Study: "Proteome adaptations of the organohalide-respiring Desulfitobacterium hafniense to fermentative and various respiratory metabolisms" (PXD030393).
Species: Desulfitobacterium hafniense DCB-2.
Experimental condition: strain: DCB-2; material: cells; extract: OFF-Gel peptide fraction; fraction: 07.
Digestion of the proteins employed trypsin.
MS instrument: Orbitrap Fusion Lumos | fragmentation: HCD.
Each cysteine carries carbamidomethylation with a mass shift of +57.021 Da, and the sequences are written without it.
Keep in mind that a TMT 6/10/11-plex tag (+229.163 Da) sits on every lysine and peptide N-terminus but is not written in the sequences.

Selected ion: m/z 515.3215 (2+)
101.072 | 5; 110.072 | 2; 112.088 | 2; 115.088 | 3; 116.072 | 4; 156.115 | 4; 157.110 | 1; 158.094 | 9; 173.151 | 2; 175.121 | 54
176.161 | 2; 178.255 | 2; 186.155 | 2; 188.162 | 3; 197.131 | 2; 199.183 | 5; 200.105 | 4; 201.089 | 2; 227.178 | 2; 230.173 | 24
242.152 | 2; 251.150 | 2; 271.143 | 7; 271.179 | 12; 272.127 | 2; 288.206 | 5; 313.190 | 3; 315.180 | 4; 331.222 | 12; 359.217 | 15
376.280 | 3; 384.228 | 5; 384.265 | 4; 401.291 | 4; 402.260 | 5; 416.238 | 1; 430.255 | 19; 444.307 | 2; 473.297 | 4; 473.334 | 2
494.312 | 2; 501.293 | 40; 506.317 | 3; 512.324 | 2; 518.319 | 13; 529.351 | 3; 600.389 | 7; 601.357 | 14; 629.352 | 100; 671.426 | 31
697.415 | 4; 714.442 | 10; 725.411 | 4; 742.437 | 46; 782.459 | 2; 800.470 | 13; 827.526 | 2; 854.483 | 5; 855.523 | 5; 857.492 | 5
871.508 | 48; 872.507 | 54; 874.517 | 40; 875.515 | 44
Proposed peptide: EAAQLIR (prob. 99%)
Molecular formula: C42[13C]4H81N12[15N]O13
Monoisotopic mass: 1028.6181 Da
Bonds covered: 6 of 6
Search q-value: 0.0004
Protein match: Threonylcarbamoyl-AMP synthase (Dhaf_4831, B8FZ74)
Protein's organism: Desulfitobacterium hafniense
Observed mass: 1028.628 Da
Peak assignments: {"b4": 629.352, "y1": 175.121, "b5": 742.437, "b3": 501.293, "y6": 671.426, "whole tag": 230.173, "b2": 430.255, "b1": 359.217, "a4": 601.357, "a1": 331.222, "y2-NH3": 271.179, "a5": 714.442, "y1-NH3": 158.094, "int(AAQ)": 271.143, "y5": 600.389, "y2": 288.206, "a2": 402.260, "imm Q": 101.072, "int(LI-CO)": 199.183, "b6": 855.523, "int(AAQL)": 384.228, "y3-NH3": 384.265, "a3": 473.297, "int(AQ)": 200.105, "y3": 401.291, "b5-NH3": 725.411, "prec-H2O^2": 506.317, "y4": 529.351, "int(AQL)": 313.190, "int(LI)": 227.178, "imm R-NH3": 112.088, "y4-NH3": 512.324, "a6": 827.526, "int(QL)": 242.152, "y1-H2O": 157.110}